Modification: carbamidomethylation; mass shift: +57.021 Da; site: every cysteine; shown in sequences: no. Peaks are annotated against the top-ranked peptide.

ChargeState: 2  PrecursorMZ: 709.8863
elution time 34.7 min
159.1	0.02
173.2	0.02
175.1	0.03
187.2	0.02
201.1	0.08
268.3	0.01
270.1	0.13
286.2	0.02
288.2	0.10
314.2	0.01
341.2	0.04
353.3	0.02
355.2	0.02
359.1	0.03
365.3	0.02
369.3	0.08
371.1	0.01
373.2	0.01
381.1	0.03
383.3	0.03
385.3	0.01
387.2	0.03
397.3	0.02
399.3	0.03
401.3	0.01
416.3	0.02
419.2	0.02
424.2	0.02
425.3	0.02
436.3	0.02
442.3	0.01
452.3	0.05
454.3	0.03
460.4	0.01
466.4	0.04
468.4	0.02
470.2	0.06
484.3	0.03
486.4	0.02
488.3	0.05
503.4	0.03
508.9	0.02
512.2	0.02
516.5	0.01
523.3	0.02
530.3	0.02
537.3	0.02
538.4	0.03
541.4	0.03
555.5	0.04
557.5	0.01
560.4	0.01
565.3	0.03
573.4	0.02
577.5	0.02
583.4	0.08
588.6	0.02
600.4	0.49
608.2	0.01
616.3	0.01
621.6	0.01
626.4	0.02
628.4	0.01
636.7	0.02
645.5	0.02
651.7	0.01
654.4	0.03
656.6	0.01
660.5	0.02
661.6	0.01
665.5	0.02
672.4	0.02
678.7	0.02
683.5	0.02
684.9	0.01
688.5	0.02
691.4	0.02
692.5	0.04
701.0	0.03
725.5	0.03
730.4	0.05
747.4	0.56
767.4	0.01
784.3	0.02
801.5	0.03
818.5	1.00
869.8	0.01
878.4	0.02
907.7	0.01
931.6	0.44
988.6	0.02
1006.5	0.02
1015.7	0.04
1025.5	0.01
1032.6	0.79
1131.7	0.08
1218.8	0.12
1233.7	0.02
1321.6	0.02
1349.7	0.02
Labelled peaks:
173.2  a2+
175.1  y1+
201.1  b2+
270.1  b3-H2O+
288.2  y2+ or b3+
359.1  a4+
369.3  b4-H2O+
387.2  b4+
399.3  y3-NH3+
466.4  y8++
470.2  b5-H2O+
488.3  b5+
503.4  y4+
573.4  a6+
583.4  b6-H2O+ or y5-NH3+
600.4  y5+
654.4  b7-H2O+
701.0  precursor-H2O++
730.4  y6-NH3+
747.4  y6+
818.5  y7+
931.6  y8+
1032.6  y9+
1131.7  y10+
1218.8  y11+
Best match: AESVTIAFPSQLR (strong)
Mass error: +1.1 ppm | Bonds covered: 9 of 12 | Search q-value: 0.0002 | Order not fixed by the main ion series: A1-E2, S10-L12

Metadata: Conditions of this sample: run type: fraction series; organism: Candidatus Nanohaloarchaeum antarcticus with Halorubrum lacusprofundi (enrichment co-culture); material: cells (whole cell protein extract); extract: SDS-PAGE gel slice, in-gel trypsin digest; fraction: gel slice 95-175 kDa. Digestion was done with trypsin. For these measurements the instrument was Orbitrap Fusion Lumos. Low-resolution MS/MS; allow 0.5 m/z on fragment masses.